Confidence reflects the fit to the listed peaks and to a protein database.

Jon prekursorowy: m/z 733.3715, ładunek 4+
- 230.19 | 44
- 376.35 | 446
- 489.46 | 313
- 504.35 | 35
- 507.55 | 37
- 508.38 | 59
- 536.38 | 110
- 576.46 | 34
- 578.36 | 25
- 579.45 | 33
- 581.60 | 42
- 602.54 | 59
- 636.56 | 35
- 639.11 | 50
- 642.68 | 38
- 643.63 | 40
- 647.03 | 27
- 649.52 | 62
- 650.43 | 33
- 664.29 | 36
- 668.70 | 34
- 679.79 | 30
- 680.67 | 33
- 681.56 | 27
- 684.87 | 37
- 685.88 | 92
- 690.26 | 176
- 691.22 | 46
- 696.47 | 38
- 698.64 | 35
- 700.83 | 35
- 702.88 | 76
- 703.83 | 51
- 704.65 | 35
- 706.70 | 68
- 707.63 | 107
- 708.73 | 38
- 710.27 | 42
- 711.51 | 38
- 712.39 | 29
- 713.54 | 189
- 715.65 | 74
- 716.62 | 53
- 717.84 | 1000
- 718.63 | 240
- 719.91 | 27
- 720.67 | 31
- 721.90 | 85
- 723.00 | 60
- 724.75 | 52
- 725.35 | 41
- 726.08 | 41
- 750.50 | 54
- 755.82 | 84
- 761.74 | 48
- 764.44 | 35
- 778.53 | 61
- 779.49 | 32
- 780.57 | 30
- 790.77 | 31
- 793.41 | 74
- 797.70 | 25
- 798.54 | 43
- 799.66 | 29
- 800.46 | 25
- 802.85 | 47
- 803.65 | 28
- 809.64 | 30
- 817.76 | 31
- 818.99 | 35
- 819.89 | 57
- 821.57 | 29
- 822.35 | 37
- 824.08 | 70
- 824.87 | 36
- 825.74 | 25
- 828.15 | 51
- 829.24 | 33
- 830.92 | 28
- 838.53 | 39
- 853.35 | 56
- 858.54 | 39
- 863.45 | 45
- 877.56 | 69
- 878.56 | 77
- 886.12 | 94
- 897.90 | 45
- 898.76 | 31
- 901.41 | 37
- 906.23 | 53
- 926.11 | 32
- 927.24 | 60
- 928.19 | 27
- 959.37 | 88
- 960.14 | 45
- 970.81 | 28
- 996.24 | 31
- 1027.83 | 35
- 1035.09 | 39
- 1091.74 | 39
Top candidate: [+229.1629]-AYWQVHM[+15.9949]DQLEVGNELTLC[+57.0215]K[+229.1629] plus a sodium ion in place of a proton (+21.982 Da), site not determined [moderate, 75%] or [+229.1629]-AYWQVH[+15.9949]MDQLEVGNELTLC[+57.0215]K[+229.1629] with a sodium ion in place of a proton (+21.982 Da) (unlocalised) [very low, 15%]
Same sequence; the site is what is uncertain.
Precursor neutral mass: 2929.457 Da
Fragment ions for the leading candidate: y1 +K[+229.1629] = 376.35; y2 +C[+57.0215] = 536.38; y3 +L = 649.52; y10++ = 707.63; b4 = 778.53; b5 +V = 877.56; y14++ or b14++ = 959.37; b4 isotope = 779.49

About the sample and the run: The sample was prepared from Mus musculus. The sample: strain: RAW 264.7; material: macrophage cells; extract: streptavidin enrichment of probe-crosslinked proteins. Digestion enzyme: trypsin. Fragment ions were generated by CID. Low-resolution MS/MS; allow 0.5 m/z on fragment masses.